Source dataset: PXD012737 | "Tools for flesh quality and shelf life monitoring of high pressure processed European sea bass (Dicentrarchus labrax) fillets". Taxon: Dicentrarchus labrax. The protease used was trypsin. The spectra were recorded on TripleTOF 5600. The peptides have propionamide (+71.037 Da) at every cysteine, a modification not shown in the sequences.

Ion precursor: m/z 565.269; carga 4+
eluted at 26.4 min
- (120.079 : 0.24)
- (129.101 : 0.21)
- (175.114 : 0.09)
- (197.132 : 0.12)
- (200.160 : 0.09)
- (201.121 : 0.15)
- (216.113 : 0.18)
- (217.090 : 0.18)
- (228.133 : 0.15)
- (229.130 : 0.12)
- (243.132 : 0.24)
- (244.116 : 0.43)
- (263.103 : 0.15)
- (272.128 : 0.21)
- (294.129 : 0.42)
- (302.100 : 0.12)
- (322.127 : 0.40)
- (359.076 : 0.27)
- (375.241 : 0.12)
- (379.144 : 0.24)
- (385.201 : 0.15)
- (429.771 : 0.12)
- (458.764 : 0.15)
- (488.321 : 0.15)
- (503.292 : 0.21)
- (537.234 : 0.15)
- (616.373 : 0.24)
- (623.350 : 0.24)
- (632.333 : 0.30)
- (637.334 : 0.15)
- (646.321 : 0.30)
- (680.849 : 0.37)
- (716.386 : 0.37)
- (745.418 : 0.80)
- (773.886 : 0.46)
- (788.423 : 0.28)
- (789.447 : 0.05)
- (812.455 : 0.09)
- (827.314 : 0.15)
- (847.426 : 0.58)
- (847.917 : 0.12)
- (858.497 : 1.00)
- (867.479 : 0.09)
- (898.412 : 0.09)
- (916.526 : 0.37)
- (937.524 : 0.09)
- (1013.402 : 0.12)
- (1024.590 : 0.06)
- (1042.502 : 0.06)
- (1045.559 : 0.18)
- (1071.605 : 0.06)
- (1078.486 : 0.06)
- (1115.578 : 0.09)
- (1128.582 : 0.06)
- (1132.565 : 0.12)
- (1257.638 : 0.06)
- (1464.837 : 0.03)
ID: FCGWFDADLSEKGVEEAKR
Conf.: 99%
PTMs: only the fixed ones | Molecular formula: C100H148N26O32S | Theoretical neutral mass: 2257.0474 Da | Intensity explained: 47% | Protein match: Phosphoglycerate mutase (pgam2, A0A8P4GI10) | Neutral mass: 2257.047 Da | Order not fixed by the main ion series: F1-C2, L9-S10, G13-V14, E16-R19
Peak labels:
503.29 y4
632.33 y5 +E
788.42 y7 +GV
916.53 y8 +K
458.76 y8++
1045.56 y9 +E
623.35 y11++ +LS
680.85 y12++ +D
716.39 y13++ +A
773.89 y14++ +D
847.43 y15++ +F
646.32 y17+++ +GW
322.13 b2 +FC
379.14 b3 +G
827.31 b6 +WFD
1013.40 b8 +AD
1115.58 y10-NH3
294.13 a2
263.10 internal-FD
302.10 internal-DAD
120.08 imm. F